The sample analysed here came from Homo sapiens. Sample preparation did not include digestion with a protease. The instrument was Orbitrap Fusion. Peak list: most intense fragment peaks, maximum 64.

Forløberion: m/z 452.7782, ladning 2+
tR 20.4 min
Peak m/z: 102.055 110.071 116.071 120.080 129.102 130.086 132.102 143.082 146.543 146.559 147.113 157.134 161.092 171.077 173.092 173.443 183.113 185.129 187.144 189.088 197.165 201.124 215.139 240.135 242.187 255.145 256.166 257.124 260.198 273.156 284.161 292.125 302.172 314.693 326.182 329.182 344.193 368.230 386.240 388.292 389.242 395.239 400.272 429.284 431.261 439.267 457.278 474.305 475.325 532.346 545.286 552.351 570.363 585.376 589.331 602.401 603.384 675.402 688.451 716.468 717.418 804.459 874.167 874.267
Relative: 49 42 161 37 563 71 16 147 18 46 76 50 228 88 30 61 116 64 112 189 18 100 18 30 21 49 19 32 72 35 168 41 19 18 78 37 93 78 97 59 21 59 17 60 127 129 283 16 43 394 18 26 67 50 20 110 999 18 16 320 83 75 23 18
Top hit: STIAGSKLK
Est. probability: 99%
Close rivals: none found
Intensity explained: 63% | Bonds covered: 7 of 8 | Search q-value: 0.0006 | Protein's organism: Homo sapiens | Measured neutral mass: 903.542 Da | Residues the ladder does not order: S1-T2
Ion assignments: 129.102: y(1)-H2O; 130.086: y(1)-NH3; 147.113: y(1); 157.134: int(IA-CO); 161.092: a(2); 171.077: b(2)-H2O; 185.129: int(IA); 187.144: int(TI-CO); 189.088: b(2); 215.139: int(TI); 242.187: y(2)-H2O; 255.145: int(GSK-H2O); 260.198: y(2); 273.156: int(GSK); 284.161: b(3)-H2O; 302.172: b(3); 329.182: int(IAGS); 344.193: int(AGSK); 386.240: int(GSKL); 388.292: y(3); 475.325: y(4); 532.346: y(5); 585.376: y(6)-H2O; 603.384: y(6); 716.468: y(7)